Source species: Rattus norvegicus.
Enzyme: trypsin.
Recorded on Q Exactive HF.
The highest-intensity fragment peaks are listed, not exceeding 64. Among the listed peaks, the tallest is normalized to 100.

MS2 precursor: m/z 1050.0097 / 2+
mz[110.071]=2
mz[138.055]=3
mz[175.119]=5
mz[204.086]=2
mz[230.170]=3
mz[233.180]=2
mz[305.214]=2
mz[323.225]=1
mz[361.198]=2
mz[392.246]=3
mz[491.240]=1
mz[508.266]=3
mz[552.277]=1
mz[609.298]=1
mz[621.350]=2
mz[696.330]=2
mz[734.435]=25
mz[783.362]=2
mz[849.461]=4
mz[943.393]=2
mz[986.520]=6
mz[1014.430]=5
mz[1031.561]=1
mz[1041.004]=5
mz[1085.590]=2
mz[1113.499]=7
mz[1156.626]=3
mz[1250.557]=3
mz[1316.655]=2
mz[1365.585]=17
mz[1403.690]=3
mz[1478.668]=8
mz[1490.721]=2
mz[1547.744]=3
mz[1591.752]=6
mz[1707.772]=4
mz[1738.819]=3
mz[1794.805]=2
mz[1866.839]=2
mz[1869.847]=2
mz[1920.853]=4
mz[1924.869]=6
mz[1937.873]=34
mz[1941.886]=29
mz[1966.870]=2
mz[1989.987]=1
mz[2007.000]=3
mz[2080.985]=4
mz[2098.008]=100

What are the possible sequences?
(tmtpro)-SC(cam)GSSC(cam)AVHDLIFWR
Est. probability: 99%
Next best: none found

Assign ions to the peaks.
175.119 y_1; 361.198 y_2; 508.266 y_3; 621.350 y_4; 734.435 y_5; 849.461 y_6; 986.520 y_7; 1085.590 y_8; 1156.626 y_9; 1316.655 y_10; 1403.690 y_11; 1490.721 y_12; 1547.744 y_13; 1707.772 y_14; 392.246 b_1; 552.277 b_2; 609.298 b_3; 696.330 b_4; 783.362 b_5; 943.393 b_6; 1014.430 b_7; 1113.499 b_8; 1250.557 b_9; 1365.585 b_10; 1478.668 b_11; 1591.752 b_12; 1738.819 b_13; 491.240 y_3-NH3; 1041.004 precursor-H2O++; 110.071 Imm-H; 305.214 tag ion

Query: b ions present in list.
b1, b2, b3, b4, b5, b6, b7, b8, b9, b10, b11, b12 and b13.

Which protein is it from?
Isoform 2 of Reticulon-3 (Rtn3, Q6RJR6-2), residues 42 to 56 (shared; other genes: 2).